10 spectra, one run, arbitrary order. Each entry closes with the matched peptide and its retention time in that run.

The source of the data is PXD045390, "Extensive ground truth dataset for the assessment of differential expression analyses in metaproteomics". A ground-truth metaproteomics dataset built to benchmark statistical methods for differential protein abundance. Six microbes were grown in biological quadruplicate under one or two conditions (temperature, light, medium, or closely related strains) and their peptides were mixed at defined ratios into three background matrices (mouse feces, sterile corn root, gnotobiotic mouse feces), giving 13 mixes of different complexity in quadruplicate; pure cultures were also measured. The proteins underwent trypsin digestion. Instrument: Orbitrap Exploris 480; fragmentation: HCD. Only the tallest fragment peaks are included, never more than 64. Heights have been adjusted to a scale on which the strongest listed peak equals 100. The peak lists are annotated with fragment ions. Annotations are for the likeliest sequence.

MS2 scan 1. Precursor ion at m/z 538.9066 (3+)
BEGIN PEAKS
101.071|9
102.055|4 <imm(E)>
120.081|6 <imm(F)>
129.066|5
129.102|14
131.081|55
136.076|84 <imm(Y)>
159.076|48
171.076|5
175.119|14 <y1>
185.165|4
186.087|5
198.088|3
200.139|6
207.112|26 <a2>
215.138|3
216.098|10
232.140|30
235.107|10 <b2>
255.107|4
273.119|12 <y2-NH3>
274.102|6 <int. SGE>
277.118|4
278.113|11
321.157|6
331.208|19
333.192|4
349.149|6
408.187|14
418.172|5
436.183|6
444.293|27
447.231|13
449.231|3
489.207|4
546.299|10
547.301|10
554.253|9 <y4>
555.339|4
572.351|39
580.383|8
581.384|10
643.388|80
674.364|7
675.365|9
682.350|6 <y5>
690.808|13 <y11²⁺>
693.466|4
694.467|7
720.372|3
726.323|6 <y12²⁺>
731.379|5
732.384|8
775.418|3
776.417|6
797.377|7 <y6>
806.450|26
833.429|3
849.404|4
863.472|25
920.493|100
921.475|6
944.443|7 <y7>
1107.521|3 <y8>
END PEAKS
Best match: YASGEYFDKYTDR
Confidence in the match: 0.99
Probable co-eluting peptide: SAGGYAQLVGR [z=2] - 159.076 is b2, 216.098 is b3, 232.140 is y2, 331.208 is y3, 436.183 is b5, 444.293 is y4, 572.351 is y5, 643.388 is y6, 806.450 is y7, 863.472 is y8, 920.493 is y9
RT: 59.5 min

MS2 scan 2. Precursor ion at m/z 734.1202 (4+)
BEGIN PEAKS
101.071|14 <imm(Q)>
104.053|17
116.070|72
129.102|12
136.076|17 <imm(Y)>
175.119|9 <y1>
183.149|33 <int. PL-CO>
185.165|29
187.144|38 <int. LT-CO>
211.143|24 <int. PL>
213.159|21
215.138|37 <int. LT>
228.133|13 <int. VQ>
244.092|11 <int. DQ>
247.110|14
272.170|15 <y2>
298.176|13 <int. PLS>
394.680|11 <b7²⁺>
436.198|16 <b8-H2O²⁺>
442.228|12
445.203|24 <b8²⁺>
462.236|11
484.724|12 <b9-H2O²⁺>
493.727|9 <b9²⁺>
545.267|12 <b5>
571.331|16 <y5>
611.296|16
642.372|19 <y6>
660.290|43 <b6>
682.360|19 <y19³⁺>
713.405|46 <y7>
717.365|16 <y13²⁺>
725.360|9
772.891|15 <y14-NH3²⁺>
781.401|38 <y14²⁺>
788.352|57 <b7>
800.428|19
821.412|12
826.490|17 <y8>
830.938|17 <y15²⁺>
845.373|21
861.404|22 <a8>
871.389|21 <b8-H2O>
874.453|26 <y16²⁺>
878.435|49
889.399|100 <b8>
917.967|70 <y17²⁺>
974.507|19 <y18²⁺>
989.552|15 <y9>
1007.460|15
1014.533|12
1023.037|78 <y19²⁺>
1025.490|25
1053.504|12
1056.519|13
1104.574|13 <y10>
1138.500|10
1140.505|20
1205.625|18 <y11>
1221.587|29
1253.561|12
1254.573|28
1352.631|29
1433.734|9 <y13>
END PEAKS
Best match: ARDTTDQTPLSSVQDLTDYIAAGNKPR
Confidence in the match: 0.99
Probable co-eluting peptide: VLNDFGSPSIFDR [z=2] - 213.159 is b2, 442.228 is b4, 821.412 is y7, 878.435 is y8, 1254.573 is y11
RT: 103.6 min

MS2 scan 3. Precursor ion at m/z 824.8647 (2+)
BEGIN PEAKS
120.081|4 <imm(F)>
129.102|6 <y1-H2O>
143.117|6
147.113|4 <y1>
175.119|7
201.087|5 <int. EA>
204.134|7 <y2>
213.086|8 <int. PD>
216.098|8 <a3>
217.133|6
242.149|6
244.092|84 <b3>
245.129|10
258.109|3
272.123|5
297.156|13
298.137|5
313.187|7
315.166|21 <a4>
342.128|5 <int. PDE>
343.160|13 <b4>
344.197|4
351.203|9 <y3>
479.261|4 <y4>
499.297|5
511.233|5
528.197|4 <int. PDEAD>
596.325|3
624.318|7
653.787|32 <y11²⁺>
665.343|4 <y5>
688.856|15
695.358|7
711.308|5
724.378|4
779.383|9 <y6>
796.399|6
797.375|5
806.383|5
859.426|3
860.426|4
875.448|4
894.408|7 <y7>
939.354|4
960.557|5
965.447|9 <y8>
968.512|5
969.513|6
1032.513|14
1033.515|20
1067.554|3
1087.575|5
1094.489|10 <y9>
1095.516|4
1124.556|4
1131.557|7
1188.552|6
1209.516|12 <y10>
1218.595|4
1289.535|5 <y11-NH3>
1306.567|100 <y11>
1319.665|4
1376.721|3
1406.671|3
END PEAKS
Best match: GDAVPDEADNWQFGK
Confidence in the match: 0.99
RT: 85.2 min

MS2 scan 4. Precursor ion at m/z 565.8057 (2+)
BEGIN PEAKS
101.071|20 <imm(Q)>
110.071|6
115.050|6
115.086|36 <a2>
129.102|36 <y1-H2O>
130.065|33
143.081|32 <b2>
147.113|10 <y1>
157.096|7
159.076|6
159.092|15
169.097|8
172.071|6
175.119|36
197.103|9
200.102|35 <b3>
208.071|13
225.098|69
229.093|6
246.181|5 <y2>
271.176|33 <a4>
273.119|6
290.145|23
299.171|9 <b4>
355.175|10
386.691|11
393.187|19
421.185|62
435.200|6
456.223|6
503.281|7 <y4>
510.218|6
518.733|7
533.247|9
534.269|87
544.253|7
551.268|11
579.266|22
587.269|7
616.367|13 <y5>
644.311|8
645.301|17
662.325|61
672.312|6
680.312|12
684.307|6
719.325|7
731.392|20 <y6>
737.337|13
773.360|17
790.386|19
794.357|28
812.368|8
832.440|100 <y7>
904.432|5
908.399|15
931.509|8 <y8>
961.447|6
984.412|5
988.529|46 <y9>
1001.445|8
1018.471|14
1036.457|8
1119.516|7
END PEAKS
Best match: AAGVTDIQEVK
Confidence in the match: 0.99
Probable co-eluting peptide: SHPAWTGGNQQLMDR [z=3] - 175.119 is y1, 225.098 is b2, 290.145 is y2, 393.187 is b4, 421.185 is y3, 534.269 is y4, 579.266 is b5, 662.325 is y5, 680.312 is b6, 737.337 is b7, 790.386 is y6, 794.357 is b8, 904.432 is y7, 908.399 is b9, 961.447 is y8, 1018.471 is y9, 1036.457 is b10, 1119.516 is y10
RT: 54.1 min

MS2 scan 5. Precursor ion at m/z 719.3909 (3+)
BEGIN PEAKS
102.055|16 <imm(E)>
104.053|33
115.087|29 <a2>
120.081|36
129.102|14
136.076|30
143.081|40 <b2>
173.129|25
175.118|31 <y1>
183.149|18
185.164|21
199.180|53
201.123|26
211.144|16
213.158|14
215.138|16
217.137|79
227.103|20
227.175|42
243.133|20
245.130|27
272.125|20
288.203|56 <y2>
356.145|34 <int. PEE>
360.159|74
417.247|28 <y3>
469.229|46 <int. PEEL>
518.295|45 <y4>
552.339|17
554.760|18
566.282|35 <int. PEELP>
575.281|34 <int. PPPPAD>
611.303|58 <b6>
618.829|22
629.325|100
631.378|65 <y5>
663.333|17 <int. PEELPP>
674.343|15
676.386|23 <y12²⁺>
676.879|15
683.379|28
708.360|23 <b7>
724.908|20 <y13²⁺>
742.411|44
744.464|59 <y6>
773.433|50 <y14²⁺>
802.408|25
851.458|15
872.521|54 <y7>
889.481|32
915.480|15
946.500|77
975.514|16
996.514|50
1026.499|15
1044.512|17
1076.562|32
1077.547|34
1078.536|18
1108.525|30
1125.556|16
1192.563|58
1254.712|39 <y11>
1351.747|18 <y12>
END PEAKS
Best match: AAPEELPPPPADVQLLTEIR
Confidence in the match: 0.98
RT: 118.9 min

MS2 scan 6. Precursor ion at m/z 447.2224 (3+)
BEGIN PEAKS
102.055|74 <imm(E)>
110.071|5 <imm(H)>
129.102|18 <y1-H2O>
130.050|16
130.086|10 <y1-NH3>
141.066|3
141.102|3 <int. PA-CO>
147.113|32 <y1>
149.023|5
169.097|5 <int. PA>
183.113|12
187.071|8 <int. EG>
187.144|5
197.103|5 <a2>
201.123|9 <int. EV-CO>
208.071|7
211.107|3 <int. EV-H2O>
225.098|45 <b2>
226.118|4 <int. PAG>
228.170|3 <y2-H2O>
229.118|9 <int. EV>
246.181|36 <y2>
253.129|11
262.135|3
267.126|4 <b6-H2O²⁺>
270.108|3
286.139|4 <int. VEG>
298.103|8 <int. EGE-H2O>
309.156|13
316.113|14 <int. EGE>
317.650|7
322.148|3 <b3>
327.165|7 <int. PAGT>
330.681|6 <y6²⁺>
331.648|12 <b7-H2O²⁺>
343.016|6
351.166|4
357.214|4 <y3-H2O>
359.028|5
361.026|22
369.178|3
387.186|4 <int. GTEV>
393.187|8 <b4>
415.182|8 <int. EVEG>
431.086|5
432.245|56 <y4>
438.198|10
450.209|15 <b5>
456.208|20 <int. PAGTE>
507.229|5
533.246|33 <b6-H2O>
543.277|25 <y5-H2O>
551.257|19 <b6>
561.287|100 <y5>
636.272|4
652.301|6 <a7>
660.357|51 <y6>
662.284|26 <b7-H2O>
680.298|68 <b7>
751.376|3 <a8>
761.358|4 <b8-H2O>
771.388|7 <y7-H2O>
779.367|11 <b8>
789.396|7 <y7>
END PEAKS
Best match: SHPAGTEVEGEVK
Confidence in the match: 0.99
RT: 36.5 min

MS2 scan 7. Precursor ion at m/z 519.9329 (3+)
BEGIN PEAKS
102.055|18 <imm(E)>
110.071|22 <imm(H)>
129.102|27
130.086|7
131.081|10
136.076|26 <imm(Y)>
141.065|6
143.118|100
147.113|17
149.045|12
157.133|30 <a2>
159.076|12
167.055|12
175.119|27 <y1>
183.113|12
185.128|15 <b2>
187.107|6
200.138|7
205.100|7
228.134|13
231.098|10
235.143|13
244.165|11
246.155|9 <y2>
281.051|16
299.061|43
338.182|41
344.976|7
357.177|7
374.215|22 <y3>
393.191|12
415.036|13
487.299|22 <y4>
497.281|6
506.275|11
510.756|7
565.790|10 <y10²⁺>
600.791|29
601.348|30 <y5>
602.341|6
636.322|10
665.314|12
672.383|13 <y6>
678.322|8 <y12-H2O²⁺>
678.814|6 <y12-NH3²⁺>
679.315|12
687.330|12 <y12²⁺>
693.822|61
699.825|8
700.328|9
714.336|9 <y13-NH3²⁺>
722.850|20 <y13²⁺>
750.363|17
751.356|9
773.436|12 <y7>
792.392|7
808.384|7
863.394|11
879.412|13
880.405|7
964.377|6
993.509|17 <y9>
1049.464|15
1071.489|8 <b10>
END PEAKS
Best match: LANEHGYTANLQAR
Confidence in the match: 0.99
RT: 45.9 min

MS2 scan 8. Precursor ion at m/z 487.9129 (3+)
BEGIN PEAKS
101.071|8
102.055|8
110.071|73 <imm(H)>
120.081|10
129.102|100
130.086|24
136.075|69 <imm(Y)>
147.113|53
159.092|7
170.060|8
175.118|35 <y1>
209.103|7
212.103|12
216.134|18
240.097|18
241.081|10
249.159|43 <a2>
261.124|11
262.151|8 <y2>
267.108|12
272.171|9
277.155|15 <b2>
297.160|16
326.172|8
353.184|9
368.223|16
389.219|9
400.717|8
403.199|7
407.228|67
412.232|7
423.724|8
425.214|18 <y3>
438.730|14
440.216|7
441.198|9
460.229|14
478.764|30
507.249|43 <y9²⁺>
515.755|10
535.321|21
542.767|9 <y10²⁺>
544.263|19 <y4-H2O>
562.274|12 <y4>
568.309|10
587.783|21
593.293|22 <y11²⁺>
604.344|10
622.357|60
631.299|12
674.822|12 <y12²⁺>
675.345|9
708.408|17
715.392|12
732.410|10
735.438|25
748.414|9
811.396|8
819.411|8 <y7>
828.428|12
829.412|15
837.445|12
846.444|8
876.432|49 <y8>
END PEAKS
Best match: LYTAHGGSLHYSR
Confidence in the match: 0.99
RT: 40.4 min

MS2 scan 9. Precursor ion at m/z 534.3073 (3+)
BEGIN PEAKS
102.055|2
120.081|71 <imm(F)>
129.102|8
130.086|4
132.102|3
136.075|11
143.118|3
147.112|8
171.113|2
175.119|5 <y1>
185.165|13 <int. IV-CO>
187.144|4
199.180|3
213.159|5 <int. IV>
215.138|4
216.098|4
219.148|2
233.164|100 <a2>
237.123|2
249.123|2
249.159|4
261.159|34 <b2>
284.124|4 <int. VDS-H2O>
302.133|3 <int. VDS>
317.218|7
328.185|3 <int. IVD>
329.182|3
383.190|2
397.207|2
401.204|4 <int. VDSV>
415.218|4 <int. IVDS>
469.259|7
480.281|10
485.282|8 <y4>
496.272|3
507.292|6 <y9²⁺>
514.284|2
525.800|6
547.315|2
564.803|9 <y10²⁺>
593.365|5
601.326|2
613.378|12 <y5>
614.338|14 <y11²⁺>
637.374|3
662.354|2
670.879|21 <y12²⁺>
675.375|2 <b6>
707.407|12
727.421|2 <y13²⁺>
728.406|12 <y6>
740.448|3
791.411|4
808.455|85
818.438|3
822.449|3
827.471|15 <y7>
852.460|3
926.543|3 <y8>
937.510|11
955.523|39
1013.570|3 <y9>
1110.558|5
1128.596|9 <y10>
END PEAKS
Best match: FIIVDSVVDKPNVR
Confidence in the match: 0.99
Probable co-eluting peptide: IFTNIYGLK [z=2] - 147.112 is y1, 317.218 is y3, 480.281 is y4, 593.365 is y5, 707.407 is y6, 808.455 is y7, 955.523 is y8
RT: 86.9 min

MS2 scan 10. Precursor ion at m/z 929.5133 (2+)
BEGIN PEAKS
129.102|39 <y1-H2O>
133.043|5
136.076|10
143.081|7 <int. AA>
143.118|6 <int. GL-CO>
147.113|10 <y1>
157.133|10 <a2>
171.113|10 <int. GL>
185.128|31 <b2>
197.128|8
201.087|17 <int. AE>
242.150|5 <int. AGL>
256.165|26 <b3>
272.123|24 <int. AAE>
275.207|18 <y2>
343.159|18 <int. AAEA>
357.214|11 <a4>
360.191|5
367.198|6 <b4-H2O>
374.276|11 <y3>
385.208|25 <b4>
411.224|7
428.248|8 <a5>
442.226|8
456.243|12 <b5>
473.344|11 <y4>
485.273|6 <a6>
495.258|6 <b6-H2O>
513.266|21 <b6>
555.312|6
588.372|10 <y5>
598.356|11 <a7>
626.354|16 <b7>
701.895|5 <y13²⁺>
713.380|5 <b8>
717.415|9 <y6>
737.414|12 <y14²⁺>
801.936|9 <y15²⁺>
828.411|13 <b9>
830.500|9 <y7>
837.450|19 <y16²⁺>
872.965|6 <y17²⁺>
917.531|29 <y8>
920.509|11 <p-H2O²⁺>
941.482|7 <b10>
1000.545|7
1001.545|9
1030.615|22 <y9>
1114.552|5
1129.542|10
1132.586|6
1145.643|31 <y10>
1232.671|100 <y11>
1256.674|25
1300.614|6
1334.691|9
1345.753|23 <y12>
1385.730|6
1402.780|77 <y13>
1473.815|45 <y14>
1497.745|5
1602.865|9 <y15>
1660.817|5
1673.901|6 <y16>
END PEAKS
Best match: LAAEAGLSDLSLEDVVKK
Confidence in the match: 0.99
RT: 96.4 min